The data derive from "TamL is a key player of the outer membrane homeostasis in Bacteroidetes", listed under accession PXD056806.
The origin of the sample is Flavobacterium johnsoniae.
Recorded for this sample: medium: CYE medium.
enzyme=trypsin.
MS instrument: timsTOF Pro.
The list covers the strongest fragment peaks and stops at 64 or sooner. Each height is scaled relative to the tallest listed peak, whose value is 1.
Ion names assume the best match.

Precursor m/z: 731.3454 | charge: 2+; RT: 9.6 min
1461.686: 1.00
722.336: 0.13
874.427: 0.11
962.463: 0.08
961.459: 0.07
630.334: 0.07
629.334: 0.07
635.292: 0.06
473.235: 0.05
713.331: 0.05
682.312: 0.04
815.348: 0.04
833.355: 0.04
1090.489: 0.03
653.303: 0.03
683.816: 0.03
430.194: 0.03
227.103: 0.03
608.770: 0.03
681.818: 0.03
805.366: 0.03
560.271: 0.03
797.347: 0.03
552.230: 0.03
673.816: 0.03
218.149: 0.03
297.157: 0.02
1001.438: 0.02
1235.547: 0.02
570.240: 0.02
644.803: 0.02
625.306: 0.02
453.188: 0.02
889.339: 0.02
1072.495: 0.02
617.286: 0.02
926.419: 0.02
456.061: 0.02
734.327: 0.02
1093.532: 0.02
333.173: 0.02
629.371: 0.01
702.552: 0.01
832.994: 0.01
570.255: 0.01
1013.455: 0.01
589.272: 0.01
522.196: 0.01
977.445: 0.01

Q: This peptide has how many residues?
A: It contains 16 residues.

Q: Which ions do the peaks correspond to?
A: [(218.149, "y2"), (333.173, "y3"), (629.334, "y6"), (874.427, "y9"), (961.459, "y10"), (1090.489, "y11"), (589.272, "y12++"), (653.303, "y14++"), (681.818, "y15++"), (833.355, "b10"), (1001.438, "b12"), (1072.495, "y11-H2O"), (608.770, "y13-H2O++"), (570.255, "b7-H2O"), (815.348, "b10-H2O"), (805.366, "a10"), (722.336, "precursor-H2O++"), (1461.686, "precursor"), (297.157, "int. PAQ"), (962.463, "y10 M+1")]

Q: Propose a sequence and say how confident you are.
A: VGAGSESGSTPAQDAK (confidence 99%)

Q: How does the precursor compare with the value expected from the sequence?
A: The calculated m/z equals 731.3444; accordingly, the error equals +1.3 ppm.

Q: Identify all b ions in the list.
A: b10 and b12.

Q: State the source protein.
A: DNA polymerase I (polA, A5FJH6), residues 295 to 310.

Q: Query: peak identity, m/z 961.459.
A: Peak at m/z 961.459, assigned y10: the last 10 residues (SGSTPAQDAK), charge 1+.